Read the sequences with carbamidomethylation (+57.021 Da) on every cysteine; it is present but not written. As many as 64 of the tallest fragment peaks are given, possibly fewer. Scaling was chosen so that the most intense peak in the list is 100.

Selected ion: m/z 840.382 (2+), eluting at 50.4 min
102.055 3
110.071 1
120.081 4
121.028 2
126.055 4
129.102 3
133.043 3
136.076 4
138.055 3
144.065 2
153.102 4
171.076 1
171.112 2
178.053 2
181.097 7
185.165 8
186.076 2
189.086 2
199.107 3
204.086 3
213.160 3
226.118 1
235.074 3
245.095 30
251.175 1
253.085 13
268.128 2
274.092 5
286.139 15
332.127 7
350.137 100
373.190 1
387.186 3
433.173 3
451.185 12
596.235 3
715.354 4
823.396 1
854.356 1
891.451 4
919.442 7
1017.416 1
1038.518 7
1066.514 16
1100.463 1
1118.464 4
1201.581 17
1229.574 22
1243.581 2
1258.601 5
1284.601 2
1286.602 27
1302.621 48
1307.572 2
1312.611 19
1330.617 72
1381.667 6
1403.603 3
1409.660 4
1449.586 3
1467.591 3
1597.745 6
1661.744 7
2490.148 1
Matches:
1. LVCGERGFFYTPM[+15.9949]S: 0.99
Bonds covered: 8 of 13; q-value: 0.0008; Protein: Insulin-2 (Ins2, P01326); Neutral mass: 1678.749 Da; Residues the ladder does not order: L1-V2, G4-R6, G7-F8, M13-S14
Matched peaks: imm(E) = 102.055 | imm(F) = 120.081 | imm(C(cam)) = 133.043 | imm(Y) = 136.076 | internal TP-CO = 171.112 | internal TP-H2O = 181.097 | a2 = 185.165 | y2-CH4SO = 189.086 | internal TP = 199.107 | b2 = 213.160 | y2-H2O = 235.074 | internal PM[+15.9949] = 245.095 | y2 = 253.085 | y3-CH4SO = 286.139 | y3-H2O = 332.127 | y3 = 350.137 | b3 = 373.190 | y4-CH4SO = 387.186 | y4-H2O = 433.173 | y4 = 451.185 | y5-H2O = 596.235 | b6 = 715.354 | a8 = 891.451 | b8 = 919.442 | a9 = 1038.518 | b9 = 1066.514 | a10 = 1201.581 | b10 = 1229.574 | a11 = 1302.621 | y11 = 1307.572 | b11-H2O = 1312.611 | b11 = 1330.617 | y12-CH4SO = 1403.603 | b12-H2O = 1409.660 | y12-H2O = 1449.586 | y12 = 1467.591

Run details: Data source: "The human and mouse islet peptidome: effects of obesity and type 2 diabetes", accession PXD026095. The study's record names Homo sapiens and Mus musculus. The analysis was done without digesting the sample with a protease. Acquired on Q Exactive.